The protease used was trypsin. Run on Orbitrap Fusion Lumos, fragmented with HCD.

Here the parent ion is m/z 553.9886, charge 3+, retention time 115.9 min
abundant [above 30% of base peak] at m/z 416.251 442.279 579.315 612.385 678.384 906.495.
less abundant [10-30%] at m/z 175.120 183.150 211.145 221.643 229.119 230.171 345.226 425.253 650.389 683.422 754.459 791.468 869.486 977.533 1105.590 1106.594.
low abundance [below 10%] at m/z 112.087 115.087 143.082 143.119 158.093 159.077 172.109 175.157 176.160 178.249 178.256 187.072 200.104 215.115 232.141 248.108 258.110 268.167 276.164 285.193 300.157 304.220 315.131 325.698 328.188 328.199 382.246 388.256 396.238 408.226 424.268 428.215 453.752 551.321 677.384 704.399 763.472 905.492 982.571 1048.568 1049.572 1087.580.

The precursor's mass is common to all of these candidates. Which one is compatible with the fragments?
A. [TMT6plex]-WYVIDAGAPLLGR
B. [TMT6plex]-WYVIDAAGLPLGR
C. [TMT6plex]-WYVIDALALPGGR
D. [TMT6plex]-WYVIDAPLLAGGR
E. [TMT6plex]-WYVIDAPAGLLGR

B: [TMT6plex]-WYVIDAAGLPLGR. Matched b and y ions per candidate: 14 for A, 18 for B, 12 for C, 12 for D and 13 for E.

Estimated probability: 0.99
Fragment assignments:
112.087	immonium R-NH3
115.087	internal AA-CO
143.082	internal AA
158.093	y1-NH3
159.077	internal DA-CO
175.120	y1
183.150	internal LP-CO
187.072	internal DA
200.104	internal AAG
211.145	internal LP
215.115	y2-NH3
221.643	y4 2+
229.119	internal ID
230.171	tag ion
232.141	y2
258.110	internal DAA
268.167	internal GLP
300.157	internal IDA
315.131	internal DAAG
328.188	internal VID
328.199	y3-NH3
345.226	y3
388.256	a1
416.251	b1
424.268	y4-H2O
425.253	y4-NH3
442.279	y4
551.321	a2
579.315	b2
612.385	y6
650.389	a3
678.384	b3
683.422	y7
754.459	y8
763.472	a4
791.468	b4
869.486	y9
906.495	b5
977.533	b6
982.571	y10
1048.568	b7
1049.572	b7 isotope
1087.580	b8-H2O
1105.590	b8
1106.594	b8 isotope